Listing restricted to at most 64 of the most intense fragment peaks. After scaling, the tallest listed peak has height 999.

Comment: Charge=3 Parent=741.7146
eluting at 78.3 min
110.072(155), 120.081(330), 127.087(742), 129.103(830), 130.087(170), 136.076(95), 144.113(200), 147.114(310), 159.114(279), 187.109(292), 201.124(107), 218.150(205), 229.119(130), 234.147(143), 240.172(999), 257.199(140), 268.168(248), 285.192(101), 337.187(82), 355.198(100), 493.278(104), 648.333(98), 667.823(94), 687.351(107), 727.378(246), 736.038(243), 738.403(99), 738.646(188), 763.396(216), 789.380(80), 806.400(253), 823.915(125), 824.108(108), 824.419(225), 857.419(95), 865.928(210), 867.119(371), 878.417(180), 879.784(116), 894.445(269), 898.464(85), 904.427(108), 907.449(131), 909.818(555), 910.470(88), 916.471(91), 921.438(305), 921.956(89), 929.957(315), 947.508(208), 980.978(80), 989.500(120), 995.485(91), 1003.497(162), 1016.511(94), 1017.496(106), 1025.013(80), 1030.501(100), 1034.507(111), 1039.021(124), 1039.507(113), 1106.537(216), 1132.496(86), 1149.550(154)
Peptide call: no confident match
Precursor neutral mass: 2222.122 Da

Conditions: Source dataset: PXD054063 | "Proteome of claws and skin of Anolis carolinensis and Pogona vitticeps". Organisms in this study: Anolis carolinensis and Pogona vitticeps. Tissue lysed in urea/thiourea/CHAPSO/DTT at 70 °C, homogenized, reduced, alkylated, SP3 bead cleanup, trypsin/LysC digestion, SPE; nano-LC Ultimate 3000 with Orbitrap Exploris 480 and FAIMS. Conditions of this sample: material: back skin. The protein sample was treated with trypsin for digestion. Instrument: Orbitrap Exploris 480; fragmentation: HCD.